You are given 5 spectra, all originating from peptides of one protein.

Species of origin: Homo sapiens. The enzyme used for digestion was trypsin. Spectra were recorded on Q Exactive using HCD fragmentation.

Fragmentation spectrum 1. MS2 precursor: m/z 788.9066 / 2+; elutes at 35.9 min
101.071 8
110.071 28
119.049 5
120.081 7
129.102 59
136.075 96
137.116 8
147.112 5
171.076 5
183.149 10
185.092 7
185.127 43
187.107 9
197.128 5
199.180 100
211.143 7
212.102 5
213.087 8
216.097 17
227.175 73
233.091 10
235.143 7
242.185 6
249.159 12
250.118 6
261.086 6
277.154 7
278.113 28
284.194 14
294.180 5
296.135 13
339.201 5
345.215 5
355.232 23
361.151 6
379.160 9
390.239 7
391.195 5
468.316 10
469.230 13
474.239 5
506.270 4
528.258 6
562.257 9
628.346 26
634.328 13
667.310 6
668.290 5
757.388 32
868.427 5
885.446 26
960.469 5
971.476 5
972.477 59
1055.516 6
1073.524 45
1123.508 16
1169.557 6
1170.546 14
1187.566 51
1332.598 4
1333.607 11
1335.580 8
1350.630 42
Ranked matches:
* ILYNTSQEC[Carbamidomethyl]LAVR[Label:13C(6)15N(4)], 0.99
Matched peaks:
101.071 8 Q immonium
110.071 28 ?
119.049 5 ?
120.081 7 ?
129.102 59 ?
136.075 96 Y immonium
137.116 8 ?
147.112 5 ?
171.076 5 ?
183.149 10 ?
185.092 7 ?
185.127 43 y1
187.107 9 ?
197.128 5 ?
199.180 100 a2
211.143 7 ?
212.102 5 ?
213.087 8 ?
216.097 17 internal NT
227.175 73 b2
233.091 10 ?
235.143 7 ?
242.185 6 ?
249.159 12 internal LY-CO
250.118 6 internal YN-CO
261.086 6 ?
277.154 7 internal LY
278.113 28 internal YN
284.194 14 y2
294.180 5 ?
296.135 13 ?
339.201 5 ?
345.215 5 ?
355.232 23 y3
361.151 6 internal YNT-H2O
379.160 9 internal YNT
390.239 7 b3
391.195 5 internal LYN
468.316 10 y4
469.230 13 ?
474.239 5 ?
506.270 4 ?
528.258 6 y9-H2O²⁺
562.257 9 ?
628.346 26 y5
634.328 13 ?
667.310 6 y11-NH3²⁺
668.290 5 ?
757.388 32 y6
868.427 5 y7-NH3
885.446 26 y7
960.469 5 ?
971.476 5 ?
972.477 59 y8
1055.516 6 y9-H2O
1073.524 45 y9
1123.508 16 ?
1169.557 6 y10-H2O
1170.546 14 y10-NH3
1187.566 51 y10
1332.598 4 ?
1333.607 11 y11-NH3
1335.580 8 ?
1350.630 42 y11

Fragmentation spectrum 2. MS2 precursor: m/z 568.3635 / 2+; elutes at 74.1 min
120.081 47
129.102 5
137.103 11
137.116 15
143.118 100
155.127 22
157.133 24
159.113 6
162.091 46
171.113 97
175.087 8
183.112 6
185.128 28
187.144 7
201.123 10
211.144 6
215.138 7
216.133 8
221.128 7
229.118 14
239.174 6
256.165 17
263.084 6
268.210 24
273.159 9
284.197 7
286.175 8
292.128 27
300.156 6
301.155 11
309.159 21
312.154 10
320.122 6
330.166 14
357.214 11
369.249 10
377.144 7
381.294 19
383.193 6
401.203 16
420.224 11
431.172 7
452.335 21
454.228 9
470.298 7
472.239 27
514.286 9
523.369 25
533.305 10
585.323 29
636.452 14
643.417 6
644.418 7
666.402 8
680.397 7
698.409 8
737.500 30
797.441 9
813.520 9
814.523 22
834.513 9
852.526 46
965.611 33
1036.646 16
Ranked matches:
* VALDTLAALLK[Label:13C(6)15N(2)], 0.99
Matched peaks:
120.081 47 ?
129.102 5 ?
137.103 11 ?
137.116 15 y1-H2O
143.118 100 a2
155.127 22 y1
157.133 24 internal AL-CO
159.113 6 ?
162.091 46 ?
171.113 97 b2
175.087 8 ?
183.112 6 ?
185.128 28 internal AL
187.144 7 internal TL-CO
201.123 10 internal LD-CO
211.144 6 ?
215.138 7 internal TL
216.133 8 ?
221.128 7 ?
229.118 14 internal LD
239.174 6 ?
256.165 17 internal LAA
263.084 6 ?
268.210 24 y2
273.159 9 ?
284.197 7 b3
286.175 8 internal TLA
292.128 27 ?
300.156 6 internal ALD
301.155 11 ?
309.159 21 ?
312.154 10 internal LDT-H2O
320.122 6 ?
330.166 14 internal LDT
357.214 11 internal TLAA
369.249 10 internal LAAL
377.144 7 ?
381.294 19 y3
383.193 6 ?
401.203 16 internal ALDT
420.224 11 ?
431.172 7 ?
452.335 21 y4
454.228 9 ?
470.298 7 ?
472.239 27 ?
514.286 9 ?
523.369 25 y5
533.305 10 ?
585.323 29 ?
636.452 14 y6
643.417 6 ?
644.418 7 ?
666.402 8 ?
680.397 7 ?
698.409 8 ?
737.500 30 y7
797.441 9 ?
813.520 9 ?
814.523 22 ?
834.513 9 y8-H2O
852.526 46 y8
965.611 33 y9
1036.646 16 y10

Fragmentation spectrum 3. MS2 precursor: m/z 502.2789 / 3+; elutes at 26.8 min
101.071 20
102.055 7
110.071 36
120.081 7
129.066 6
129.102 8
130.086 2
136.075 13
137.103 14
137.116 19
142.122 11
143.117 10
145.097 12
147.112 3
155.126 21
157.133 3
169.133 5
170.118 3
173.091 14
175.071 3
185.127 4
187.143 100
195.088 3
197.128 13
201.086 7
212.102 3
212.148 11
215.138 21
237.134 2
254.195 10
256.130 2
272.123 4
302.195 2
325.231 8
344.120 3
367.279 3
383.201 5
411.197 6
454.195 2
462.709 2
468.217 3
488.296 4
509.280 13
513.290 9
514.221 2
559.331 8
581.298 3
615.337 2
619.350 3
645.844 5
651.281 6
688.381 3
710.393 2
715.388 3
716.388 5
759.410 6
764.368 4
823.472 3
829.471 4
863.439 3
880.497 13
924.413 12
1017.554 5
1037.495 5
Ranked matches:
* TISSVHGLNNDIVK[Label:13C(6)15N(2)], 0.99
Matched peaks:
101.071 20 ?
102.055 7 ?
110.071 36 H immonium
120.081 7 ?
129.066 6 ?
129.102 8 ?
130.086 2 ?
136.075 13 ?
137.103 14 ?
137.116 19 y1-H2O
142.122 11 ?
143.117 10 ?
145.097 12 ?
147.112 3 ?
155.126 21 y1
157.133 3 ?
169.133 5 ?
170.118 3 ?
173.091 14 ?
175.071 3 internal SS
185.127 4 ?
187.143 100 a2
195.088 3 internal HG
197.128 13 b2-H2O
201.086 7 ?
212.102 3 ?
212.148 11 ?
215.138 21 b2
237.134 2 internal VH
254.195 10 y2
256.130 2 ?
272.123 4 ?
302.195 2 ?
325.231 8 ?
344.120 3 internal NND
367.279 3 y3
383.201 5 ?
411.197 6 internal SSVH
454.195 2 ?
462.709 2 ?
468.217 3 ?
488.296 4 ?
509.280 13 y9²⁺
513.290 9 ?
514.221 2 ?
559.331 8 ?
581.298 3 ?
615.337 2 ?
619.350 3 ?
645.844 5 y12²⁺
651.281 6 ?
688.381 3 ?
710.393 2 y6
715.388 3 ?
716.388 5 ?
759.410 6 ?
764.368 4 ?
823.472 3 y7
829.471 4 ?
863.439 3 ?
880.497 13 y8
924.413 12 ?
1017.554 5 y9
1037.495 5 ?

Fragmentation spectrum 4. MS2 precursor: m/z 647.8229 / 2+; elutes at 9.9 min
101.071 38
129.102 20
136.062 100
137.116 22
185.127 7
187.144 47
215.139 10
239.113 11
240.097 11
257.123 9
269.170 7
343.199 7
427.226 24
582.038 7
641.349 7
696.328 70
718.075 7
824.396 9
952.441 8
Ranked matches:
* TLQQQPGDQNR[Label:13C(6)15N(4)], 0.99
Matched peaks:
101.071 38 Q immonium
129.102 20 ?
136.062 100 ?
137.116 22 ?
185.127 7 y1
187.144 47 a2
215.139 10 b2
239.113 11 ?
240.097 11 ?
257.123 9 internal QQ
269.170 7 ?
343.199 7 b3
427.226 24 y3
582.038 7 ?
641.349 7 ?
696.328 70 y6
718.075 7 ?
824.396 9 y7
952.441 8 y8

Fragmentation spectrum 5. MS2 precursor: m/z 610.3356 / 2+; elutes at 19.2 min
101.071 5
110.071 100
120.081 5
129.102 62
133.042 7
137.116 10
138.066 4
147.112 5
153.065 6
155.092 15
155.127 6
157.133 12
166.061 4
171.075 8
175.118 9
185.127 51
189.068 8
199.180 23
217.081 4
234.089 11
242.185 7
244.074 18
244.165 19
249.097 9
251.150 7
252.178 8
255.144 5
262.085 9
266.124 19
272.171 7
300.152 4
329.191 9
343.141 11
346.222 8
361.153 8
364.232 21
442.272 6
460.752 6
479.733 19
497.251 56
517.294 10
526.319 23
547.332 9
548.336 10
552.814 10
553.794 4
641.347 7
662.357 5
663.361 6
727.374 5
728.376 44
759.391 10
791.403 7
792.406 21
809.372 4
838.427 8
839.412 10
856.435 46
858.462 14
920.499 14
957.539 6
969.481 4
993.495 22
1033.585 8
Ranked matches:
* LIHQSDIIDR[Label:13C(6)15N(4)], 0.99
Matched peaks:
101.071 5 Q immonium
110.071 100 H immonium
120.081 5 ?
129.102 62 ?
133.042 7 ?
137.116 10 ?
138.066 4 ?
147.112 5 ?
153.065 6 ?
155.092 15 ?
155.127 6 ?
157.133 12 ?
166.061 4 ?
171.075 8 ?
175.118 9 ?
185.127 51 y1
189.068 8 ?
199.180 23 a2
217.081 4 ?
234.089 11 ?
242.185 7 ?
244.074 18 ?
244.165 19 ?
249.097 9 ?
251.150 7 internal IH
252.178 8 ?
255.144 5 ?
262.085 9 ?
266.124 19 internal HQ
272.171 7 ?
300.152 4 y2
329.191 9 ?
343.141 11 ?
346.222 8 b3-H2O
361.153 8 ?
364.232 21 b3
442.272 6 ?
460.752 6 ?
479.733 19 ?
497.251 56 y8²⁺
517.294 10 ?
526.319 23 y4
547.332 9 ?
548.336 10 ?
552.814 10 ?
553.794 4 y9²⁺
641.347 7 y5
662.357 5 ?
663.361 6 ?
727.374 5 ?
728.376 44 y6
759.391 10 ?
791.403 7 ?
792.406 21 ?
809.372 4 ?
838.427 8 y7-H2O
839.412 10 y7-NH3
856.435 46 y7
858.462 14 ?
920.499 14 ?
957.539 6 ?
969.481 4 ?
993.495 22 y8
1033.585 8 ?

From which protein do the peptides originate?
Cytosolic carboxypeptidase 1 (AGTPBP1, Q9UPW5).

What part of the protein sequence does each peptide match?
VALDTLAALLK (222-232), ILYNTSQECLAVR (297-309), TLQQQPGDQNR (508-518), TISSVHGLNNDIVK (519-532), LIHQSDIIDR (682-691).

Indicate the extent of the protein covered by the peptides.
The sequence coverage is 59 of 1226 residues, equal to 5%.